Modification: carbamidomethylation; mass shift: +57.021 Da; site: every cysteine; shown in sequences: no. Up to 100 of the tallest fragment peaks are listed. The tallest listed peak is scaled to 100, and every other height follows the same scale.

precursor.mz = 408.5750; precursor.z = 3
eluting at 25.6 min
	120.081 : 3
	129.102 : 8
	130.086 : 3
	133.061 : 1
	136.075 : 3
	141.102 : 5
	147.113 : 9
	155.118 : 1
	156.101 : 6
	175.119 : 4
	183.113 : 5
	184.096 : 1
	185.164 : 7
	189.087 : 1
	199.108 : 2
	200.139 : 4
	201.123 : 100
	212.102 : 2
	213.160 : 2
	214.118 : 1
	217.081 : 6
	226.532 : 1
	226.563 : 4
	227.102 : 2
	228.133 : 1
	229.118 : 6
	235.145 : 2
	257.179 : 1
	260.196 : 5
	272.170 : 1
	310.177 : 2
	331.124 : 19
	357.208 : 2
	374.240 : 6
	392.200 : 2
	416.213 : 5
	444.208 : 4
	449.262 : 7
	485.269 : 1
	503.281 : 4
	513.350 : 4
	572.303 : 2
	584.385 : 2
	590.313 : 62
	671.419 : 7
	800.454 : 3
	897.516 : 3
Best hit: IVNPESAPLKR
Confidence: 90%
Chemical formula: C54H94N16O16; Precursor error: -0.2 ppm; Share of listed intensity explained: 14%; Bond coverage: 7 of 10; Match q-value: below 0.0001; From protein: Putative regulatory protein Ferpe_1962 (Ferpe_1962, H9UER7); Observed mass: 1222.703 Da; Residues the ladder does not order: I1-V2, P8-K10
Peak labels:
y1 175.119
a2 185.164
y3-NH3++ 200.139
b2 213.160
y4++ 257.179
b3-NH3 310.177
y8++ 449.262
y4 513.350
y5 584.385
y6 671.419
y7 800.454
y8 897.516

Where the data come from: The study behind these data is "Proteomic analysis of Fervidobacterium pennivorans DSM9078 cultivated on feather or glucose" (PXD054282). The sample was obtained from Fervidobacterium pennivorans DSM 9078. Sample conditions: strain: DSM 9078; genome: CP003260. Proteins were proteolysed with trypsin. Acquisition was done on Orbitrap Exploris 480.